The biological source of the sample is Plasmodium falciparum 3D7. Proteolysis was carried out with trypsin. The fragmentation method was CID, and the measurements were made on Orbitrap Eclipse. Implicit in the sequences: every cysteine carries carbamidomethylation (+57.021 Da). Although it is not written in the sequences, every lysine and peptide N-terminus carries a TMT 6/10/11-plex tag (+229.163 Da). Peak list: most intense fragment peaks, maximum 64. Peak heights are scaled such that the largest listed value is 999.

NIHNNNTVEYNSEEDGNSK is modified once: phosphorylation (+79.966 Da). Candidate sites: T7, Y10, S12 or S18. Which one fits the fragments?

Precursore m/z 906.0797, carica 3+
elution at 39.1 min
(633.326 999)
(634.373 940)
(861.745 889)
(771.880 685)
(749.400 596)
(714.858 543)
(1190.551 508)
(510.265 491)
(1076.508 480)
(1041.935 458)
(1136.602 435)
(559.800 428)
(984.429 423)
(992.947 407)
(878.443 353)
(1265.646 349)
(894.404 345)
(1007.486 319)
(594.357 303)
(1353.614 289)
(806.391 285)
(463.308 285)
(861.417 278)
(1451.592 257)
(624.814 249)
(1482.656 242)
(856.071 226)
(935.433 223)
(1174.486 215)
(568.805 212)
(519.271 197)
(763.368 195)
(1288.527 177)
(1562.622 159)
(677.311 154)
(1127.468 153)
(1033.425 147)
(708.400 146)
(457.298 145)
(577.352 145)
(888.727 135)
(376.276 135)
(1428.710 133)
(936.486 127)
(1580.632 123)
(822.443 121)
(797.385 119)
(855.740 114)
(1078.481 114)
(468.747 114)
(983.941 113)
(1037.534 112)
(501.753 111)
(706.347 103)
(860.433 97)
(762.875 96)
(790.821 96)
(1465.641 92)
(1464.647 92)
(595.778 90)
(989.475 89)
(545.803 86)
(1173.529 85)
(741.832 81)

So it is S12: NIHNNNTVEYNS(+79.97)EEDGNSK. b10++ at 714.858, b11++ at 771.880 and y8 at 1174.486 can be matched with the modification on S12, but not with it on Y10. The ion evidence from b9++ at 633.326, b10++ at 714.858 and b11++ at 771.880 matches a modified S12 and not a modification on T7. There is a fit between y4 at 634.373, y5 at 749.400 and b15++ at 1041.935 and S12, and none between y4 at 634.373, y5 at 749.400 and b15++ at 1041.935 and S18.

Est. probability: 0.99
Peak annotations:
- 376.276: y1
- 457.298: b2
- 463.308: y2
- 468.747: b6++
- 510.265: b7-H2O++
- 519.271: b7++
- 559.800: b8-H2O++
- 568.805: b8++
- 577.352: y3
- 594.357: b3
- 595.778: y9-H3PO4++
- 624.814: b9-NH3++
- 633.326: b9++
- 634.373: y4
- 677.311: y10-H3PO4++
- 706.347: b10-NH3++
- 708.400: b4
- 714.858: b10++
- 741.832: y11-H3PO4++
- 749.400: y5
- 762.875: b11-H2O++
- 763.368: b11-NH3++
- 771.880: b11++
- 790.821: y11++
- 806.391: b12-H3PO4++
- 822.443: b5
- 860.433: y6-H2O
- 861.417: y6-NH3
- 878.443: y6
- 935.433: b14-H3PO4++
- 936.486: b6
- 984.429: b14++
- 989.475: y7-H2O
- 992.947: b15-H3PO4++
- 1007.486: y7
- 1033.425: b15-NH3++
- 1037.534: b7
- 1041.935: b15++
- 1076.508: y8-H3PO4
- 1078.481: b17-H3PO4++
- 1127.468: b17++
- 1136.602: b8
- 1174.486: y8
- 1190.551: y9-H3PO4
- 1265.646: b9
- 1288.527: y9
- 1353.614: y10-H3PO4
- 1428.710: b10
- 1451.592: y10
- 1482.656: y11-H3PO4
- 1562.622: y11-H2O
- 1580.632: y11